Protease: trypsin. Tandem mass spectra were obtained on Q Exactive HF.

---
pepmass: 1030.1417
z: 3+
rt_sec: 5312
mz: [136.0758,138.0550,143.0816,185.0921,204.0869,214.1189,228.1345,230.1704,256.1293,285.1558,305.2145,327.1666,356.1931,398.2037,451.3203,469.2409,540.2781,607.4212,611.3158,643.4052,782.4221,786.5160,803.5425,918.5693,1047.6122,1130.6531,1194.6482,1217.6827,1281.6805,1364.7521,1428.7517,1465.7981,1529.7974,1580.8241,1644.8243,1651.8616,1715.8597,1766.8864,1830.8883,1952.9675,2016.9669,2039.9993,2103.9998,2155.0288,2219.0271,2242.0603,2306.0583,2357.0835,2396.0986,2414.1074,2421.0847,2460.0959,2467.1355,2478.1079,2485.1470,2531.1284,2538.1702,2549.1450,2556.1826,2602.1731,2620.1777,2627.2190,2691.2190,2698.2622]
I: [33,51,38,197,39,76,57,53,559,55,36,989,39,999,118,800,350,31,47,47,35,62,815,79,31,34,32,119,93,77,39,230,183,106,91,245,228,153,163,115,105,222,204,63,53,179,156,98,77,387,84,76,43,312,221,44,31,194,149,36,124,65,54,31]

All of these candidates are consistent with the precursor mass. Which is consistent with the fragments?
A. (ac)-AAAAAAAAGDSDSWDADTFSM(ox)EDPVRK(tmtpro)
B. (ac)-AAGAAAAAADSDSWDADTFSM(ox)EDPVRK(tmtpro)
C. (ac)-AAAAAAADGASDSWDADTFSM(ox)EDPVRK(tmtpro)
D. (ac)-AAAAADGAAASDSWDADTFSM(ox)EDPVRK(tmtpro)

Option A: (ac)-AAAAAAAAGDSDSWDADTFSM(ox)EDPVRK(tmtpro). How many b and y ions does each candidate match? 28 for A, 18 for B, 25 for C and 21 for D.

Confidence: high, 99%
Fragment matches:
y1	451.3203
y2	607.4212
y4	803.5425
y5	918.5693
y6	1047.6122
y7	1194.6482
y8	1281.6805
y9	1428.7517
y10	1529.7974
y11	1644.8243
y12	1715.8597
y13	1830.8883
y14	2016.9669
y15	2103.9998
y16	2219.0271
y17	2306.0583
y18	2421.0847
y19	2478.1079
y20	2549.1450
y21	2620.1777
y22	2691.2190
b2	185.0921
b3	256.1293
b4	327.1666
b5	398.2037
b6	469.2409
b7	540.2781
b8	611.3158
y4-NH3	786.5160
y7-CH4SO	1130.6531
y8-CH4SO	1217.6827
y9-CH4SO	1364.7521
y10-CH4SO	1465.7981
y11-CH4SO	1580.8241
y12-CH4SO	1651.8616
y13-CH4SO	1766.8864
y14-CH4SO	1952.9675
y15-CH4SO	2039.9993
y16-CH4SO	2155.0288
y17-CH4SO	2242.0603
y18-CH4SO	2357.0835
y19-CH4SO	2414.1074
y19-H2O	2460.0959
y20-CH4SO	2485.1470
y20-H2O	2531.1284
y21-CH4SO	2556.1826
y21-H2O	2602.1731
y22-CH4SO	2627.2190
y23-CH4SO	2698.2622
a3	228.1345
internal-AA	143.0816
internal-AAA	214.1189
internal-AAAA	285.1558
intact tag	305.2145